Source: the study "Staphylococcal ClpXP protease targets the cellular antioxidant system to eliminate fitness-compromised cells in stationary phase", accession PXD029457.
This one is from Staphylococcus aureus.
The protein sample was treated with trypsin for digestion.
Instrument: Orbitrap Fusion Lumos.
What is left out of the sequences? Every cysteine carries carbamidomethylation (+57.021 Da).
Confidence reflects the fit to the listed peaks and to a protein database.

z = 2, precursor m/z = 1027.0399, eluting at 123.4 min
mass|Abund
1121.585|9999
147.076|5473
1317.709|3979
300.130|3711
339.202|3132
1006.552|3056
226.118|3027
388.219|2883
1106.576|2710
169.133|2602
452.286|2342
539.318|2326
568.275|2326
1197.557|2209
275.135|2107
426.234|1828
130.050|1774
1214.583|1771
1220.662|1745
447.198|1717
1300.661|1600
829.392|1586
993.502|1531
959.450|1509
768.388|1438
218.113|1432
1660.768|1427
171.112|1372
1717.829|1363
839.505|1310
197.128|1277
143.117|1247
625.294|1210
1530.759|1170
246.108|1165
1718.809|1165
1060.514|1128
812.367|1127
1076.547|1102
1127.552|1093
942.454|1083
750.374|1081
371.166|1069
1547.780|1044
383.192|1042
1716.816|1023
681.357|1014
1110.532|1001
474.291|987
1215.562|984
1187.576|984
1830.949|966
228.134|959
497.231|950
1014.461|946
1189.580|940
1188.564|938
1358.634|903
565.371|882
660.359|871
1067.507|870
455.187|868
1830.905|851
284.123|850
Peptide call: GNQFPEGVNALSPQIIIGAQ - 99%
Modifications: none; Elemental formula: C91H145N25O29; Calculated mass: 2052.0640 Da; Precursor error: +0.6 ppm; Intensity explained: 40%; Cleavages seen: 10 of 19; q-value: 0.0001; Protein: Pyruvate dehydrogenase E1 component subunit alpha (pdhA, P60089); Location: 130-149; Measured neutral mass: 2052.065 Da; Peptide ends: one end was not made by the enzyme; Order not fixed by the main ion series: G1-Q3, P5-V8, N9-A10, P13-I16
Fragment annotation:
y1	147.08
y2	218.11
y3	275.14
y4	388.22
y8	839.51
b3	300.13
b4	447.20
b8	829.39
b10	1014.46
b11	1127.55
b12	1214.58
y1-NH3	130.05
b8-NH3	812.37
b11-NH3	1110.53
b12-NH3	1197.56
int PEG	284.12
int PQI	339.20
int PEGV	383.19
int LSPQ	426.23
int PQII	452.29
int PEGVN	497.23
int PQIII	565.37
int PEGVNA	568.28